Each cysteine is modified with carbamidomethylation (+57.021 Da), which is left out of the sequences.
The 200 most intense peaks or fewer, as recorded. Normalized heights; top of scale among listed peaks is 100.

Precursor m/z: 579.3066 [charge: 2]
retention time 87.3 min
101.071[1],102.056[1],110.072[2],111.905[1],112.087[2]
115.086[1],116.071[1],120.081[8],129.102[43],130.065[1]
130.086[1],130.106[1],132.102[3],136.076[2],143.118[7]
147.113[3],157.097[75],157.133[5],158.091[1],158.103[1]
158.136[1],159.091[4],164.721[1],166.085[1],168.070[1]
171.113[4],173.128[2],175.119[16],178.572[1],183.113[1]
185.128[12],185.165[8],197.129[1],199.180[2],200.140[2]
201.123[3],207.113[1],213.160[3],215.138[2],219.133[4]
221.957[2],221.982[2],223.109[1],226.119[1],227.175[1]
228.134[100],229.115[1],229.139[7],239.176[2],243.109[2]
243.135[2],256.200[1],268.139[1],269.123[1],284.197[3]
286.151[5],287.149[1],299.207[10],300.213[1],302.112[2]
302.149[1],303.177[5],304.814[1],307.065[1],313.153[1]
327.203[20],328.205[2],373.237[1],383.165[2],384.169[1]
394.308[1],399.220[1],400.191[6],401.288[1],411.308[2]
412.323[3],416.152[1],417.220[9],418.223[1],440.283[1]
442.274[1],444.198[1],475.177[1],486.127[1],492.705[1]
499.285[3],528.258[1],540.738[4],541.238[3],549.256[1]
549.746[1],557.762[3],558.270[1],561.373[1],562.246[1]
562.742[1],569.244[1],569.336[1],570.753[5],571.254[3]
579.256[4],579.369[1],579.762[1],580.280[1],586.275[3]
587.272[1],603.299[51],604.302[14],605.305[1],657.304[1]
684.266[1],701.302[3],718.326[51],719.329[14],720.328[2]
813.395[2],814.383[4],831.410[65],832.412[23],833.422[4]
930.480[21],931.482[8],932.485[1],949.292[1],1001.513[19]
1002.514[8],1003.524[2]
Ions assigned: Imm-Q 101.071 | Imm-R-17 112.087 | a1 129.102 | a1 M+1 130.106 | int(AV-28) 143.118 | b1 157.097 | y1-17 158.091 | b1 M+1 158.103 | Imm-W 159.091 | int(AV) 171.113 | y1 175.119 | int(VL-28) 185.165 | a2 200.140 | int(VL) 213.160 | b2 228.134 | b2 M+1 229.139 | int(NQ) 243.109 | int(AVL) 284.197 | y2-17 286.151 | a3 299.207 | a3 M+1 300.213 | int(DW) 302.112 | y2 303.177 | b3 327.203 | b3 M+1 328.205 | y3-17 400.191 | y3 417.220 | y3 M+1 418.223 | b4 440.283 | y4-17 586.275 | y4 603.299 | y4 M+1 604.302 | y4 M+2 605.305 | y5-17 701.302 | y5 718.326 | y5 M+1 719.329 | y5 M+2 720.328 | y6-18 813.395 | y6-17 814.383 | y6 831.410 | y6 M+1 832.412 | y6 M+2 833.422 | y7 930.480 | y7 M+1 931.482 | y7 M+2 932.485 | y8 1001.513 | y8 M+1 1002.514 | y8 M+2 1003.524
Rank 1: [+43.0058]-LAVLDWNQR
Confidence: near certain
Modifications: carbamylation on the N-terminus
Precursor error: -0.2 ppm
Matched intensity: 83%
Bond coverage: 8 of 8
Stretches of unproven order: none

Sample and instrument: This one is from Homo sapiens. Conditions of this sample: material: liver tissue; method: LC-MS/MS, Q Exactive HF. Proteolysis: trypsin. Fragmentation was done with HCD.